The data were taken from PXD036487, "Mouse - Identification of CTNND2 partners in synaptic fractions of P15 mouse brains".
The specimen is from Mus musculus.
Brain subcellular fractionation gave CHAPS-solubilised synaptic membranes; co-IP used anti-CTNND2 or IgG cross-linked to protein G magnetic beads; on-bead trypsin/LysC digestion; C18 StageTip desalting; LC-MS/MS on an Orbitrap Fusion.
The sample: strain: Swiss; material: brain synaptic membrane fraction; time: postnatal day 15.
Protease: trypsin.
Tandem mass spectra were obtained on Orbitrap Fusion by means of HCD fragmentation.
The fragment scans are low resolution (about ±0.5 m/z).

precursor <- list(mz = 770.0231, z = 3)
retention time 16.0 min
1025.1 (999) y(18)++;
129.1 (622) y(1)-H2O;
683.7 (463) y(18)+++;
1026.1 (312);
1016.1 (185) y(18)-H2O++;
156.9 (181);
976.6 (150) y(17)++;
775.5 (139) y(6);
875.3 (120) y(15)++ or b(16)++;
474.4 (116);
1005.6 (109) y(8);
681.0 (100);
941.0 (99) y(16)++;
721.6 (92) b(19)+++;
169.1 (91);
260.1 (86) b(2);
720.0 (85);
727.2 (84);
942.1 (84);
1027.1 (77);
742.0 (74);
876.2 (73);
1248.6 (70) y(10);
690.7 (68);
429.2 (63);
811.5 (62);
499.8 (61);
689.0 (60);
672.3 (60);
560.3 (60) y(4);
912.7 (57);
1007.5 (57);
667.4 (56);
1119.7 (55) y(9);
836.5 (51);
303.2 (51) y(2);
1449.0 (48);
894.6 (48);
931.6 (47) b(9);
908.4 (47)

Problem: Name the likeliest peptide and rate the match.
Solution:
  MKPAMETAAEENTEQSQERK	0.99

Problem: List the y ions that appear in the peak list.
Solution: y2, y4, y6, y8, y9, y10, y16, y17 and y18.

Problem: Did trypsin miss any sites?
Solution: 1 altogether: after R19.

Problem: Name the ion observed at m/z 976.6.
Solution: What appears at m/z 976.6 is y(17)++, namely the last 17 residues (AMETAAEENTEQSQERK), charge 2+.